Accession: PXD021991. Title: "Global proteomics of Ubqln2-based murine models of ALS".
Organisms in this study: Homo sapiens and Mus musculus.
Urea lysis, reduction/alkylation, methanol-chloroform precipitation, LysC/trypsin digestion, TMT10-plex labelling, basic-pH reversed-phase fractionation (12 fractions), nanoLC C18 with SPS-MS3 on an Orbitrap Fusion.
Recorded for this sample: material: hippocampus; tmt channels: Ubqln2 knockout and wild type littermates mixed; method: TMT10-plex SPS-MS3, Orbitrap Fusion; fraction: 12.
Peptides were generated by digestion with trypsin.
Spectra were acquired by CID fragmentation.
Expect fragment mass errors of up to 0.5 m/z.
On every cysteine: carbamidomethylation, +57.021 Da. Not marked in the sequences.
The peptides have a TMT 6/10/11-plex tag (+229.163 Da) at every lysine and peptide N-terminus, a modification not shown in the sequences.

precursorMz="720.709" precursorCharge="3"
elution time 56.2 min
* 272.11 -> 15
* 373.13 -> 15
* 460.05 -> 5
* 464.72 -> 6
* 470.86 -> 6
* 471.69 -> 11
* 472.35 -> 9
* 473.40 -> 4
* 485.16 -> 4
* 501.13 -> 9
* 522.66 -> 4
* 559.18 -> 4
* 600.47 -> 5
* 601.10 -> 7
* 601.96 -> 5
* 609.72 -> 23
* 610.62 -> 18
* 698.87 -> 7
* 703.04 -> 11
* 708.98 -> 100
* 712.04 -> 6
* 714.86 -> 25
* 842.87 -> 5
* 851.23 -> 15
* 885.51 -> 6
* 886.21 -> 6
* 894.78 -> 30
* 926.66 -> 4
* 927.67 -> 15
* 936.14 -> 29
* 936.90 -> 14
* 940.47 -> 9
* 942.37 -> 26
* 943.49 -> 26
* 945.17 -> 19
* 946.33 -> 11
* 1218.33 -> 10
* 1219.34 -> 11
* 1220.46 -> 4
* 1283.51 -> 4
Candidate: SPASTSSVNGTPGSQLSTPR (0.90)
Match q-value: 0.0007 | Residues whose order the peaks leave open: S1-A3, S4-G10, P12-L16, P19-R20
What each peak is: 272.11 = y_2+; 373.13 = y_3+; 460.05 = y_4+; 942.37 = y_9+; 471.69 = y_9++; 522.66 = y_10++; 485.16 = b_3+; 559.18 = b_10++; 609.72 = b_11++; 851.23 = b_16++; 894.78 = b_17++; 945.17 = b_18++; 885.51 = b_17-H2O++; 936.14 = b_18-H2O++; 714.86 = parent-H2O+++